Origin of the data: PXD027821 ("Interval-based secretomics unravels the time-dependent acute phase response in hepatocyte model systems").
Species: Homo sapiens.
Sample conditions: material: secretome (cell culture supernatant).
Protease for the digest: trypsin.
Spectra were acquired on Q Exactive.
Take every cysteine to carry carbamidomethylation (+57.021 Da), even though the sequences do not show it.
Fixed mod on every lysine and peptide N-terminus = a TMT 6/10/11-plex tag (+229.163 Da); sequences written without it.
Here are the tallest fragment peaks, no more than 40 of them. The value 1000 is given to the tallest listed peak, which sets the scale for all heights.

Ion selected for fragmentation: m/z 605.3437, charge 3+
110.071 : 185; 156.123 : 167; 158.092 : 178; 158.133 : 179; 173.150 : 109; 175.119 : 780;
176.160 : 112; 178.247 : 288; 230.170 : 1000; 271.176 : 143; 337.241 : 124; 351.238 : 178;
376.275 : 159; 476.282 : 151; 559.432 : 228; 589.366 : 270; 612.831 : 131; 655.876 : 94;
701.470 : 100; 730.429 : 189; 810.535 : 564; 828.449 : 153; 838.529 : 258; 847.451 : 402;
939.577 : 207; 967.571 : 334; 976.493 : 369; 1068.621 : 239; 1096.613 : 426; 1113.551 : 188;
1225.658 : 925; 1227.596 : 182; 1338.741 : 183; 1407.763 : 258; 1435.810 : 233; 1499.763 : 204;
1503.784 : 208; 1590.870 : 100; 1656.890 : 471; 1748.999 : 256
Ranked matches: {"KNHEEEISTLR": "99%"}
Chemical formula: C72[13C]8H134N20[15N]2O25
Monoisotopic mass: 1813.0100 Da
Bond coverage: 8 of 10
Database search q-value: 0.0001
Organism: Homo sapiens
Fragment ions:
110.071 : 185 Imm-H; 156.123 : 167 unknown; 158.092 : 178 y1-NH3; 158.133 : 179 unknown; 173.150 : 109 unknown; 175.119 : 780 y1;
176.160 : 112 unknown; 178.247 : 288 unknown; 230.170 : 1000 whole tag; 271.176 : 143 y2-NH3; 337.241 : 124 unknown; 351.238 : 178 b2++;
376.275 : 159 unknown; 476.282 : 151 y4; 559.432 : 228 a1; 589.366 : 270 y5; 612.831 : 131 unknown; 655.876 : 94 unknown;
701.470 : 100 b2; 730.429 : 189 unknown; 810.535 : 564 a3; 828.449 : 153 unknown; 838.529 : 258 b3; 847.451 : 402 y7;
939.577 : 207 a4; 967.571 : 334 b4; 976.493 : 369 y8; 1068.621 : 239 a5; 1096.613 : 426 b5; 1113.551 : 188 y9;
1225.658 : 925 b6; 1227.596 : 182 y10; 1338.741 : 183 b7; 1407.763 : 258 b8-H2O; 1435.810 : 233 unknown; 1499.763 : 204 unknown;
1503.784 : 208 unknown; 1590.870 : 100 unknown; 1656.890 : 471 unknown; 1748.999 : 256 unknown